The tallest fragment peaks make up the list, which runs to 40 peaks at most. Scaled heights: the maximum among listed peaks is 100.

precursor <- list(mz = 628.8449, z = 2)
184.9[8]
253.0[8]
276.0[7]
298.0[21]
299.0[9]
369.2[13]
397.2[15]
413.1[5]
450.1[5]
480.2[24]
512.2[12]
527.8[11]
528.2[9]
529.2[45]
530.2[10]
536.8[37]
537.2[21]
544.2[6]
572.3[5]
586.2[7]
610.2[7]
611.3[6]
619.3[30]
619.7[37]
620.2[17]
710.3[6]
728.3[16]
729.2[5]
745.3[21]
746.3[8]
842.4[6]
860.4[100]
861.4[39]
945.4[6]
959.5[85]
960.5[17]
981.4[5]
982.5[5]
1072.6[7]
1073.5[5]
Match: LALVDDTPGVTR (very high, 99%)
Modified residues: none
Monoisotopic mass: 1255.6772 Da
Matched intensity: 81%
Backbone bonds with an ion: 7 of 11
Measured neutral mass: 1255.675 Da
Order taken from the database: D6-T7, P8-V10, T11-R12
Interpreted peaks: 184.9 b2 | 276.0 y2 | 298.0 b3 | 369.2 a4 | 397.2 b4 | 480.2 y9^2 | 512.2 b5 or y5-17 | 527.8 y10-18^2 | 529.2 y5 | 530.2 y5 iso1 | 536.8 y10^2 | 572.3 y11^2 | 610.2 b6-17 | 619.7 precursor-18^2 | 710.3 b7-18 | 728.3 b7 | 729.2 b7 iso1 | 745.3 y7 | 746.3 y7 iso1 | 842.4 y8-18 | 860.4 y8 | 861.4 y8 iso1 | 959.5 y9 | 960.5 y9 iso1 | 981.4 b10 | 1072.6 y10 | 1073.5 y10 iso1

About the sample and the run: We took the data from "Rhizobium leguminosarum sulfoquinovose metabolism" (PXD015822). Organism of origin: Rhizobium cf. leguminosarum. Whole-cell lysates in SDS buffer, acetone precipitation, urea/thiourea resuspension, TCEP reduction, chloroacetamide alkylation, overnight trypsin digestion, C18 StageTip cleanup; label-free DDA on LTQ Orbitrap Elite. The sample: material: whole cell lysate; treatment: sulfoquinovose. Digestion protease: trypsin. Acquisition: CID on LTQ Orbitrap Elite. Low-resolution MS/MS; allow 0.5 m/z on fragment masses.